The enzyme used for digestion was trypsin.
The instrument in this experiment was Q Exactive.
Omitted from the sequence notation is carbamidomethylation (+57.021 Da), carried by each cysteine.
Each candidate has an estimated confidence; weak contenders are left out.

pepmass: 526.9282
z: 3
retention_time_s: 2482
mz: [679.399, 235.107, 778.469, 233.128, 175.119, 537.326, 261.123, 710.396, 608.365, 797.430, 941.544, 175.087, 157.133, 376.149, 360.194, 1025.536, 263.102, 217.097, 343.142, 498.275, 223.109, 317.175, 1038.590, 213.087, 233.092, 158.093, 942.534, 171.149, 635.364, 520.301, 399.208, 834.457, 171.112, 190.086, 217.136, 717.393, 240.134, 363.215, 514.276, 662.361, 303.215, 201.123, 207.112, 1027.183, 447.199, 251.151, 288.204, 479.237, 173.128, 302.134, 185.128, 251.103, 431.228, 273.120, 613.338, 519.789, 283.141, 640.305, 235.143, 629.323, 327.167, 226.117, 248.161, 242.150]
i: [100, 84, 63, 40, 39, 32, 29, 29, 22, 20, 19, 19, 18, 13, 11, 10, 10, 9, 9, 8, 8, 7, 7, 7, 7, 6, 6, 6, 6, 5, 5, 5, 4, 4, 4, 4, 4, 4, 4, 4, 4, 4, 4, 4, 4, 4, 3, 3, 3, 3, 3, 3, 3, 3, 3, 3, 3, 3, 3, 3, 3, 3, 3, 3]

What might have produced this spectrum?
{"DFYDPYVAAPHKR": "high, 99%"}

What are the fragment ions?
[(175.119, "y1"), (303.215, "y2"), (537.326, "y4"), (608.365, "y5"), (679.399, "y6"), (778.469, "y7"), (941.544, "y8"), (1038.590, "y9"), (519.789, "y9²⁺"), (263.102, "b2"), (158.093, "y1-NH3"), (520.301, "y4-NH3"), (235.107, "a2"), (171.112, "int. VA"), (213.087, "int. DP"), (233.128, "int. PY-CO"), (240.134, "int. AAP"), (242.150, "int. VAA"), (261.123, "int. PY"), (360.194, "int. PYV"), (363.215, "int. PHK"), (376.149, "int. YDP"), (431.228, "int. PYVA")]

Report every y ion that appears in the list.
y1, y2, y4, y5, y6, y7, y8 and y9.